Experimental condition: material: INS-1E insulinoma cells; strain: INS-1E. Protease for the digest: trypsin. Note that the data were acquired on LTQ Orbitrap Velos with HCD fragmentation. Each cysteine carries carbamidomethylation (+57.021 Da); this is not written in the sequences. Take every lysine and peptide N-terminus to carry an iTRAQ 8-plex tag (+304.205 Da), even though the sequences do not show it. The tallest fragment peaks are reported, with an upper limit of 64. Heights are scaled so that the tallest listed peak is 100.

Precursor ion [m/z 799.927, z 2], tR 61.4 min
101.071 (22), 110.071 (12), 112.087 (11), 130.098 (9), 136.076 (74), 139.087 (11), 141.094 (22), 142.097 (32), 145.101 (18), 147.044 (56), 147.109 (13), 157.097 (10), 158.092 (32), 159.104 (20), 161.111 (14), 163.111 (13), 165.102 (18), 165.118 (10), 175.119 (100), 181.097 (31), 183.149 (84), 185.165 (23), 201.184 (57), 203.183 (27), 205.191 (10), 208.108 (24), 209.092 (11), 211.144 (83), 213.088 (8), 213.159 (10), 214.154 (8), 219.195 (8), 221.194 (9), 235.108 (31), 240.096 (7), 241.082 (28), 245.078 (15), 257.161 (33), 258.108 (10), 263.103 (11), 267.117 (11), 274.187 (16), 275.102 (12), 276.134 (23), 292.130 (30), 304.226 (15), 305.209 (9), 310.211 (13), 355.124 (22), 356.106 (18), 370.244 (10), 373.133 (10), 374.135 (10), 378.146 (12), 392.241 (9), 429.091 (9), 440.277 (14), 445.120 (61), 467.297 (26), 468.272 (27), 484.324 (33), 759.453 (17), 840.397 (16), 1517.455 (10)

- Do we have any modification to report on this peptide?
  No, none to report.

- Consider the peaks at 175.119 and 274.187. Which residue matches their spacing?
  The two peaks differ by 99.068; this matches valine (V), residue mass 99.068.

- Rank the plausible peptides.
  YQEDFQPLVR
Posterior probability: 99%

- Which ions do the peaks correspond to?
  Q immonium = 101.07; R-NH3 immonium = 112.09; Y immonium = 136.08; y1-NH3 = 158.09; y1 = 175.12; y2-NH3 = 257.16; y2 = 274.19; cleaved tag = 305.21; internal-PLV = 310.21; internal-QED-H2O = 355.12; y3-NH3 = 370.24; internal-QED = 373.13; a1 = 440.28; y4-NH3 = 467.30; b1 = 468.27; y4 = 484.32; y6 = 759.45; b4 = 840.40